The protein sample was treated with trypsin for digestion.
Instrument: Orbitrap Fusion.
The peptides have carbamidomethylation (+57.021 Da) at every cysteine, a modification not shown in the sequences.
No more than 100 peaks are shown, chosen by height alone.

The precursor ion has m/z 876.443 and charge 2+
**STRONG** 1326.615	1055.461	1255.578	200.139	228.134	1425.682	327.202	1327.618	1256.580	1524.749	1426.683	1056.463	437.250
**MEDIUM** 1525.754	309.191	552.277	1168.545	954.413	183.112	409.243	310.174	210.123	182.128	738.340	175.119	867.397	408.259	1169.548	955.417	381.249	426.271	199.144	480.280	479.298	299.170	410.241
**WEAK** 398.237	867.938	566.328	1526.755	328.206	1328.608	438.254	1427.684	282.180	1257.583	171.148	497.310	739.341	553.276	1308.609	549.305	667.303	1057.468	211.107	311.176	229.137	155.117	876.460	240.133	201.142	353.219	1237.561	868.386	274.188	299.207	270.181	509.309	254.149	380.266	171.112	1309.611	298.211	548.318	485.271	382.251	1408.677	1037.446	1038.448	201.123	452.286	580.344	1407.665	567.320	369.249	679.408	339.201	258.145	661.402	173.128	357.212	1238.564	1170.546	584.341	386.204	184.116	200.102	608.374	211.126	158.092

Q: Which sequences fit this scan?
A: QVVVASITSEADDYVR
P(correct): 99%

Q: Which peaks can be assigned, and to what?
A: {"175.119": "y1", "274.188": "y2", "437.250": "y3", "552.277": "y4", "667.303": "y5", "738.340": "y6", "954.413": "y8", "1055.461": "y9", "1168.545": "y10", "1255.578": "y11", "1326.615": "y12", "1425.682": "y13", "1524.749": "y14", "228.134": "b2", "327.202": "b3", "426.271": "b4", "497.310": "b5", "584.341": "b6", "158.092": "y1-NH3", "1037.446": "y9-H2O", "1237.561": "y11-H2O", "1308.609": "y12-H2O", "1407.665": "y13-H2O", "210.123": "b2-H2O", "211.107": "b2-NH3", "309.191": "b3-H2O", "310.174": "b3-NH3", "408.259": "b4-H2O", "409.243": "b4-NH3", "479.298": "b5-H2O", "480.280": "b5-NH3", "566.328": "b6-H2O", "679.408": "b7-H2O", "200.139": "a2", "299.207": "a3", "171.112": "VA internal", "171.148": "VV-CO internal", "173.128": "SI-CO internal", "183.112": "SI-H2O internal", "199.144": "VV internal", "201.123": "SI internal", "240.133": "VAS-H2O internal", "258.145": "VAS internal", "270.181": "VVA internal", "298.211": "VVV internal", "357.212": "VVAS internal", "369.249": "VVVA internal", "184.116": "SI-H2O internal iso1", "201.142": "a2 iso1", "211.126": "b2-H2O iso1", "229.137": "b2 iso1", "311.176": "b3-NH3 iso1", "328.206": "b3 iso1", "438.254": "y3 iso1", "553.276": "y4 iso1", "739.341": "y6 iso1", "955.417": "y8 iso1", "1038.448": "y9-H2O iso1", "1056.463": "y9 iso1", "1057.468": "y9 iso2", "1169.548": "y10 iso1", "1170.546": "y10 iso2", "1238.564": "y11-H2O iso1", "1256.580": "y11 iso1", "1257.583": "y11 iso2", "1309.611": "y12-H2O iso1", "1327.618": "y12 iso1", "1408.677": "y13-H2O iso1", "1426.683": "y13 iso1", "1427.684": "y13 iso2", "1525.754": "y14 iso1", "1526.755": "y14 iso2"}

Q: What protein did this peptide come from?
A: Threonine--tRNA ligase (thrS, Q5LTX8, Ruegeria pomeroyi), residues 551 to 566.

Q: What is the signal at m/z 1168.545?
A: The annotation at m/z 1168.545 is y10, which stands for the last 10 residues (ITSEADDYVR), charge 1+.

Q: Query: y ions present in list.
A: y1, y2, y3, y4, y5, y6, y8, y9, y10, y11, y12, y13 and y14.

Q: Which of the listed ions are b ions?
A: b2, b3, b4, b5 and b6.